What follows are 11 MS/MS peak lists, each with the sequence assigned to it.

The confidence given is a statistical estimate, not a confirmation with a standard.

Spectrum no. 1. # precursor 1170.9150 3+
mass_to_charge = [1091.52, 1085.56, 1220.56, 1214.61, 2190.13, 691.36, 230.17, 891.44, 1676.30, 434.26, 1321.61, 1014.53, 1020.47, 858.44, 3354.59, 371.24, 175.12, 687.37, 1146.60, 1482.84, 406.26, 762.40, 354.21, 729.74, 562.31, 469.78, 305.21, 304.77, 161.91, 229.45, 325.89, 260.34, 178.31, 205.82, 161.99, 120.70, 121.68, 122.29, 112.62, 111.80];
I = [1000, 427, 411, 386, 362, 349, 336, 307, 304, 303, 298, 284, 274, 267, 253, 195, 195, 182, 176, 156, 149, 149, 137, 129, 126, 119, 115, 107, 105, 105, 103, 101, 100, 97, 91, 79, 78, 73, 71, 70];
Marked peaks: 175.12 y1, 305.21 intact tag, 354.21 y3-17, 371.24 y3, 406.26 a1, 434.26 b1, 562.31 b2, 687.37 y7, 691.36 b3, 762.40 b4, 858.44 y9, 891.44 b5, 1014.53 y11, 1020.47 b6, 1085.56 y12, 1091.52 b7, 1214.61 y13, 1220.56 b8, 1321.61 b9, 2190.13 y19
Match: [TMTpro]-EQEAEEAETPSTEEK[TMTpro]EAGVGNGTSAPVR
P(correct): 99%
Close rivals: none found

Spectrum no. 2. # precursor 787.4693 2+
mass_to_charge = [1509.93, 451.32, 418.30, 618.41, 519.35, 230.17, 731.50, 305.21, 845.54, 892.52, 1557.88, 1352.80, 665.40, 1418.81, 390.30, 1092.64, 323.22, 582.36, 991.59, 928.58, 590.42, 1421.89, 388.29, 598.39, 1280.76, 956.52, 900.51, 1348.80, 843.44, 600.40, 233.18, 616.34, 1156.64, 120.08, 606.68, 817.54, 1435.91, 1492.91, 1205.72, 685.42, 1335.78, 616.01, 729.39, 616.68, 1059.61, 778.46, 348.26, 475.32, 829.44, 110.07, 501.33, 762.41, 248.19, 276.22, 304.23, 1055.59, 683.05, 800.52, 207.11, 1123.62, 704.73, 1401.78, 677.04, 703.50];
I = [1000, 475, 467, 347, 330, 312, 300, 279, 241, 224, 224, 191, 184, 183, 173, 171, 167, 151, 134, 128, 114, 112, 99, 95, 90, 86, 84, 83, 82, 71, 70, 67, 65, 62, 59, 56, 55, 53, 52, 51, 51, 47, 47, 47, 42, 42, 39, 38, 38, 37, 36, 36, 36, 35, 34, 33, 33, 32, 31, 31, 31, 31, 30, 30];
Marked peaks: 305.21 intact tag, 390.30 a1, 418.30 b1, 451.32 y1, 501.33 b2-18, 519.35 b2, 582.36 y2, 590.42 a3, 600.40 b3-18, 618.41 b3, 665.40 y3-64, 703.50 a4, 729.39 y3, 731.50 b4, 778.46 precursor-18^2, 817.54 a5, 843.44 y4, 845.54 b5, 892.52 y5-64, 928.58 b6-64, 956.52 y5, 991.59 y6-64, 1055.59 y6, 1059.61 b7-64, 1092.64 y7-64, 1123.62 b7, 1156.64 y7
Match: [TMTpro]-LTVLNM[Oxidation]MK[TMTpro]
P(correct): 98%
Close rivals: none found

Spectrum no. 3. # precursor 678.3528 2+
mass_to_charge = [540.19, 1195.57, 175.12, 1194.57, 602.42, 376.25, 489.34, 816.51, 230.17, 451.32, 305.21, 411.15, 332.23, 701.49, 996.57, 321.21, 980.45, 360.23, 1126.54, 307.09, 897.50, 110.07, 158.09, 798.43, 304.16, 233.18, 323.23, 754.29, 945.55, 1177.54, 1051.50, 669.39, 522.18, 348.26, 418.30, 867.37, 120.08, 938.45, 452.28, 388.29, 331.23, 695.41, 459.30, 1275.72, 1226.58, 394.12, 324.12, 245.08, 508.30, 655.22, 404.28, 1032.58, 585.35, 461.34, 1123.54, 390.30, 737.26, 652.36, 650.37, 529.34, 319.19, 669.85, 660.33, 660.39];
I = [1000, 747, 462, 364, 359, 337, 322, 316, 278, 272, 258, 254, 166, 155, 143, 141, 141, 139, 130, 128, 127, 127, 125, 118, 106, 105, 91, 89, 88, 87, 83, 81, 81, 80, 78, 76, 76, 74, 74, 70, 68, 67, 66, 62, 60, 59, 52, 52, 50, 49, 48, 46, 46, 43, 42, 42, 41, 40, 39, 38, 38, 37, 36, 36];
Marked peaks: 158.09 y1-17, 175.12 y1, 245.08 internal-DE, 305.21 intact tag, 307.09 y2-17, 324.12 y2, 348.26 a1, 376.25 b1, 394.12 y3-17, 411.15 y3, 461.34 a2, 489.34 b2, 522.18 y4-18, 540.19 y4, 602.42 b3, 655.22 y5, 701.49 b4, 737.26 y6-17, 754.29 y6, 816.51 b5, 867.37 y7, 945.55 b6, 980.45 y8, 1032.58 b7
Match: [+304.2071]-ALIVDESC[+45.9877]R
P(correct): 90%
Close rivals: none found

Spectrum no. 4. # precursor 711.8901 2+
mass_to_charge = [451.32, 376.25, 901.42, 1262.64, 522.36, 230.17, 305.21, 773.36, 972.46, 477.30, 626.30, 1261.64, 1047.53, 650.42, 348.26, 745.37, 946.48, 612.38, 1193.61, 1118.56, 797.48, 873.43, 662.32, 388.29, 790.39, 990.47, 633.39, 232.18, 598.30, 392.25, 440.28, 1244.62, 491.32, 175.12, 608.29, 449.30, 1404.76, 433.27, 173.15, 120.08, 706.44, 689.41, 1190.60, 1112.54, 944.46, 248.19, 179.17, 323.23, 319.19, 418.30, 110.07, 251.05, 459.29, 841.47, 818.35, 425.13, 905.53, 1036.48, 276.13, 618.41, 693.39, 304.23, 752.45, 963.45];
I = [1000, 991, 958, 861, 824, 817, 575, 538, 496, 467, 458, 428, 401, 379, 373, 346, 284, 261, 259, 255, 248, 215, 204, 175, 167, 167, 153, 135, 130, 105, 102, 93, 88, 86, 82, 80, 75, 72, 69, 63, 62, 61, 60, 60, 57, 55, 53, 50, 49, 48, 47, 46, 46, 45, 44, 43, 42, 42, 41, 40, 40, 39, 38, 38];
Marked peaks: 120.08 F immonium, 251.05 internal-TC[+45.9877], 276.13 internal-FQ, 305.21 intact tag, 348.26 a1, 376.25 b1, 425.13 internal-C[+45.9877]FQ, 449.30 a2, 451.32 y1, 459.29 b2-18, 477.30 b2, 522.36 y2, 598.30 a3, 608.29 b3-18, 626.30 b3, 633.39 y3-17, 650.42 y3, 745.37 a4, 773.36 b4, 797.48 y4, 873.43 a5, 901.42 b5, 944.46 a6, 946.48 y5, 972.46 b6, 1047.53 y6
Match: [+304.2071]-ATC[+45.9877]FQAK[+304.2071]
P(correct): 90%
Close rivals: none found

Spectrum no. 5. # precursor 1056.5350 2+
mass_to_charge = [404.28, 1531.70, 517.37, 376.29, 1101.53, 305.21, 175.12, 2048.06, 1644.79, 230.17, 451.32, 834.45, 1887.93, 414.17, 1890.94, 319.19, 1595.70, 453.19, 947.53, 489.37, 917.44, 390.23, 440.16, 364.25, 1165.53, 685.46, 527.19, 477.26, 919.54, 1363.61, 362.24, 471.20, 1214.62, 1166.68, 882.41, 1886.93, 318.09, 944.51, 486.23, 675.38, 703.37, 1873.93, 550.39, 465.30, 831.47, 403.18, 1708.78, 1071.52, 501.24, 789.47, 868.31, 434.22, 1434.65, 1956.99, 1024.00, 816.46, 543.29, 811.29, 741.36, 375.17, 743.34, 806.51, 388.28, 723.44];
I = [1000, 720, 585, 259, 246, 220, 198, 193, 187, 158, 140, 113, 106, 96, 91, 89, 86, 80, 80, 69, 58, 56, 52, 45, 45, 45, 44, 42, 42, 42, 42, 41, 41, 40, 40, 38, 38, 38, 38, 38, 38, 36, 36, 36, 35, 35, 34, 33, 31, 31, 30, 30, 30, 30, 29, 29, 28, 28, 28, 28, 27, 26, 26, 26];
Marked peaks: 175.12 y1, 305.21 intact tag, 318.09 internal-PAC[+45.9877], 375.17 internal-PNY, 376.29 a1, 404.28 b1, 489.37 a2, 517.37 b2, 543.29 y5-64, 685.46 b4, 834.45 b5, 917.44 y8-64, 919.54 a6, 947.53 b6, 1101.53 y10-64, 1165.53 y10, 1214.62 y11-64, 1363.61 y12-64, 1434.65 y13-64, 1531.70 y14-64, 1595.70 y14, 1644.79 y15-64, 1708.78 y15
Match: [+304.2071]-VIPAC[+45.9877]LPSPNYM[+15.9949]VADR
P(correct): 90%
Close rivals: none found

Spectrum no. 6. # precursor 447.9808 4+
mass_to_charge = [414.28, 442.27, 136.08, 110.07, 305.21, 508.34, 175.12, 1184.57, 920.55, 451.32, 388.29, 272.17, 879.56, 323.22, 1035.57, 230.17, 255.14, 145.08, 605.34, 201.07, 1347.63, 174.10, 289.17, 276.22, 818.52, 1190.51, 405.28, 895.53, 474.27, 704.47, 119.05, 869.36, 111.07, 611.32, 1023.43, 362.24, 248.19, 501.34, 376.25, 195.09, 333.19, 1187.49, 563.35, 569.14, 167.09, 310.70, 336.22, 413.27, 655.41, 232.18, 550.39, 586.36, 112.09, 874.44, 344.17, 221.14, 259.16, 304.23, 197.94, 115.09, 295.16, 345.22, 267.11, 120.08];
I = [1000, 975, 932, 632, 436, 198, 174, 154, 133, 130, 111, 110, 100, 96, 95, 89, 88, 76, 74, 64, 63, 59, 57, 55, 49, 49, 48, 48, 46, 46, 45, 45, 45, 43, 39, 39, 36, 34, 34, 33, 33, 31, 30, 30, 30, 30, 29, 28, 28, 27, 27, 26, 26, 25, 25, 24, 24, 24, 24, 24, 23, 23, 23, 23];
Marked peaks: 110.07 H immonium, 112.09 R-17 immonium, 136.08 Y immonium, 175.12 y1, 255.14 y2-17, 272.17 y2, 305.21 intact tag, 414.28 a1, 442.27 b1, 605.34 b2, 704.47 y3, 869.36 b4, 920.55 y5, 1035.57 y6, 1184.57 y7, 1347.63 y8
Match: [+304.2071]-HYC[+45.9877]DSEK[+304.2071]PR
P(correct): 90%
Close rivals: none found

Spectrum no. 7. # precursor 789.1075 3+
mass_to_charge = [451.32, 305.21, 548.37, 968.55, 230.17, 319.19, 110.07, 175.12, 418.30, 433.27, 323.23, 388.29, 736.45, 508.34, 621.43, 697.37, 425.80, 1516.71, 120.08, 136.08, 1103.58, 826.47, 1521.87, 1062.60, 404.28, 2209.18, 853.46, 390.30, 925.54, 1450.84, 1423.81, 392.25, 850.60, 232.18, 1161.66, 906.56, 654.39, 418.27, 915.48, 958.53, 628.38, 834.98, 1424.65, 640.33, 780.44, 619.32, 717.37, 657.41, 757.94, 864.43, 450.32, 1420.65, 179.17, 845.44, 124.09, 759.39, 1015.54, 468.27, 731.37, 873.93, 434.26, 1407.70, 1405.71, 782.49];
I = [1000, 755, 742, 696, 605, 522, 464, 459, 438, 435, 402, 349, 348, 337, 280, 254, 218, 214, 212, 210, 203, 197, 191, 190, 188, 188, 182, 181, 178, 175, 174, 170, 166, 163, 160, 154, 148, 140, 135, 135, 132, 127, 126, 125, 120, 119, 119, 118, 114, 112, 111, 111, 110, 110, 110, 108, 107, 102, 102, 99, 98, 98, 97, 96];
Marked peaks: 120.08 F immonium, 305.21 intact tag, 390.30 a1, 418.30 b1, 425.80 b2^2, 451.32 y1, 548.37 y2, 697.37 y3, 834.98 b10^2, 850.60 b2, 915.48 y5, 1450.84 b8, 1521.87 b9
Match: [+304.2071]-LK[+304.2071]PSGTEEAFC[+45.9877]PK[+304.2071]
P(correct): 90%
Close rivals: none found

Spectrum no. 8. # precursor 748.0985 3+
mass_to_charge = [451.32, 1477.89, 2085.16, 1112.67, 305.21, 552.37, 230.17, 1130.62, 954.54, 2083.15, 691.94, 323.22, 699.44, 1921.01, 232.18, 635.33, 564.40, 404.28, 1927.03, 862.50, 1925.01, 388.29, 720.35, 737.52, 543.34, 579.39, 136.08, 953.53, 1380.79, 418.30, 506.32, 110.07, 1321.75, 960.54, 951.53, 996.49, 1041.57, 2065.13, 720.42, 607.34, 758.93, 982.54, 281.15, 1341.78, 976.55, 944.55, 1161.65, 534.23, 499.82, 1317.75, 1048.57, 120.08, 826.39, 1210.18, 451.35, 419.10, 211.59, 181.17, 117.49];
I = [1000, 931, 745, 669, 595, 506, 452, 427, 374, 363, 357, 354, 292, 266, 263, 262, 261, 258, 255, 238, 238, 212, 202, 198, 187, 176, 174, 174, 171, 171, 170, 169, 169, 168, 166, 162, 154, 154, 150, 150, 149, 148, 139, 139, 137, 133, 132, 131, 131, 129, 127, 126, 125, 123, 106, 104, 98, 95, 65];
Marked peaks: 120.08 F immonium, 136.08 Y immonium, 305.21 intact tag, 451.32 y1, 499.82 b3^2, 552.37 y2, 699.44 y3, 737.52 b1, 862.50 y4, 976.55 y5, 1112.67 b4, 1130.62 y7, 1380.79 b7
Match: [TMTpro]-K[TMTpro]NFNPGNYFTK[TMTpro]
P(correct): 99%
Close rivals: none found

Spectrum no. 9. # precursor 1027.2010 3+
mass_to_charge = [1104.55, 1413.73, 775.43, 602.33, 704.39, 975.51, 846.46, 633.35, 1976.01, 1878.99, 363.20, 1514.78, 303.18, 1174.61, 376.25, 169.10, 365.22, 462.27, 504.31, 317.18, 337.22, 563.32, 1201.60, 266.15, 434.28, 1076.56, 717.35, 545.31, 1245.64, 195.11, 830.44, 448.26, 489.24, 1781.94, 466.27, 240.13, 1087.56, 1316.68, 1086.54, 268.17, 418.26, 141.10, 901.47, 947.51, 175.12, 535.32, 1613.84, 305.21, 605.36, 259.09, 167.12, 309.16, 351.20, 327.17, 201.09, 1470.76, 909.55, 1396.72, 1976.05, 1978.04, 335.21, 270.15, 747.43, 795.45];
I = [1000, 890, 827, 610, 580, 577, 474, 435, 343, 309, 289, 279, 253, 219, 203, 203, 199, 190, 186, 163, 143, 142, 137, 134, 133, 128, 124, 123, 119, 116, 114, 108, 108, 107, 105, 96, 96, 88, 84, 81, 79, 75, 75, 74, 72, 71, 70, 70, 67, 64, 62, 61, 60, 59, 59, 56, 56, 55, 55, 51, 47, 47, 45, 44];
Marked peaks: 141.10 internal-PA-28, 167.12 internal-PP-28, 169.10 internal-PA, 175.12 y1, 195.11 internal-PP, 201.09 internal-EA, 240.13 internal-PAA, 259.09 internal-EE, 266.15 internal-PPA, 268.17 internal-PAV, 270.15 internal-TPA, 303.18 y2, 305.21 intact tag, 327.17 internal-PAAS, 363.20 internal-PPPA, 365.22 internal-PPAV, 376.25 b1, 462.27 internal-PPPAV, 466.27 internal-PPAVT, 489.24 y4, 504.31 b2, 563.32 internal-PPPAVT, 602.33 y5, 605.36 a3, 633.35 b3, 704.39 b4, 717.35 y6, 747.43 a5, 775.43 b5, 830.44 y7, 846.46 b6, 901.47 y8, 947.51 a7, 975.51 b7, 1076.56 a8, 1086.54 b8-18, 1087.56 y10, 1104.55 b8, 1174.61 y11, 1201.60 b9, 1245.64 y12, 1316.68 y13, 1413.73 y14, 1514.78 y15, 1613.84 y16, 1781.94 y18, 1878.99 y19, 1976.05 y20
Match: [TMTpro]-AQEAAAEEPPPAVTPAASVSALDLGEQR
P(correct): 99%
Close rivals: none found

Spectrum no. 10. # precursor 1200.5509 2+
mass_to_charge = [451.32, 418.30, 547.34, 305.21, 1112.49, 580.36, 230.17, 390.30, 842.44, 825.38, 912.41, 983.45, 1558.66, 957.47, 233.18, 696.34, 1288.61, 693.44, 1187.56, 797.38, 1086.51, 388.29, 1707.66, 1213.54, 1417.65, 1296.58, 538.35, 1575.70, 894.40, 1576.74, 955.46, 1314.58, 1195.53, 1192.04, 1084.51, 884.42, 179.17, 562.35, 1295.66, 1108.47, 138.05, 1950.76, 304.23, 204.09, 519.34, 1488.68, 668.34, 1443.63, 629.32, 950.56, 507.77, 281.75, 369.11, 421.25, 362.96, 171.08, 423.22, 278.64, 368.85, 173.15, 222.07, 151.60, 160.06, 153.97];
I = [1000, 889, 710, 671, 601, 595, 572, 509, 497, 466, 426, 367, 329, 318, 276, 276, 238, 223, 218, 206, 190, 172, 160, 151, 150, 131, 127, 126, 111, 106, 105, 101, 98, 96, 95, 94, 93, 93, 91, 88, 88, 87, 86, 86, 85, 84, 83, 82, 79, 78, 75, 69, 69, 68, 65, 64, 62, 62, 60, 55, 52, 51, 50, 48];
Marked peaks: 305.21 intact tag, 390.30 a1, 418.30 b1, 451.32 y1, 519.34 a2, 547.34 b2, 562.35 y2-18, 580.36 y2, 668.34 a3, 693.44 y3, 696.34 b3, 797.38 a4, 825.38 b4, 842.44 y4, 884.42 a5, 894.40 b5-18, 912.41 b5, 957.47 y5, 983.45 b6, 1086.51 y6, 1112.49 b7, 1187.56 y7, 1192.04 precursor-17^2, 1195.53 b8-18, 1213.54 b8, 1288.61 y8, 1296.58 b9-18, 1314.58 b9, 1417.65 y9, 1443.63 b10, 1488.68 y10, 1558.66 b11, 1575.70 y11, 1707.66 b12
Match: [+304.2071]-IEC[+45.9877]ESAETTEDC[+45.9877]IEK[+304.2071]
P(correct): 90%
Close rivals: none found

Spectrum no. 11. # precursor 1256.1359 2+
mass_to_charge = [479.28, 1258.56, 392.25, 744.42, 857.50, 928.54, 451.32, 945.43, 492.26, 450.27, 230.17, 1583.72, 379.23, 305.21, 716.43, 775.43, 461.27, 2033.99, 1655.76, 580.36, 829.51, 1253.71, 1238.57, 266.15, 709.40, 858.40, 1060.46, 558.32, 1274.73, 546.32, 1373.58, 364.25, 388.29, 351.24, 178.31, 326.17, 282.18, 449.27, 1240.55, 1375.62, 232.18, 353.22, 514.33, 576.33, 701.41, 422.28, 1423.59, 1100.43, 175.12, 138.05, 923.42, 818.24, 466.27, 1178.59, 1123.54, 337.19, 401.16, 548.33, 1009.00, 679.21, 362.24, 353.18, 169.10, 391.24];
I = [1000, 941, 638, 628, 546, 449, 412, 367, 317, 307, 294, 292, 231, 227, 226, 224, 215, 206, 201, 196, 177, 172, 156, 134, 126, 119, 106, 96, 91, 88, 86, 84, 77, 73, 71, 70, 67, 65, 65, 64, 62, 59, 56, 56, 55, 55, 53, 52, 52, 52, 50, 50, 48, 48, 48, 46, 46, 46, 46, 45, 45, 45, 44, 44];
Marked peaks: 169.10 internal-PA, 266.15 internal-PPA, 282.18 internal-PAI, 305.21 intact tag, 326.17 internal-PLD, 353.18 internal-SPPA, 353.22 internal-PAIA, 364.25 a1, 379.23 internal-PPAI, 392.25 b1, 401.16 internal-PTDS, 450.27 internal-PPAIA, 451.32 y1, 461.27 b2-18, 479.28 b2, 548.33 a3, 558.32 b3-18, 576.33 b3, 580.36 y2, 679.21 internal-PTDSC[+45.9877]E, 709.40 y3, 716.43 a5, 744.42 b5, 829.51 a6, 857.50 b6, 858.40 y4, 928.54 b7, 945.43 y5, 1060.46 y6, 1240.55 y8-18, 1253.71 b10, 1258.56 y8, 1373.58 y9, 1583.72 y11
Match: [+304.2071]-SSPPAIAPLDPTDSC[+45.9877]EEK[+304.2071]
P(correct): 90%
Close rivals: none found

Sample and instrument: Organism(s): Mus musculus. The digesting enzyme was trypsin. Data acquired on Orbitrap Fusion Lumos.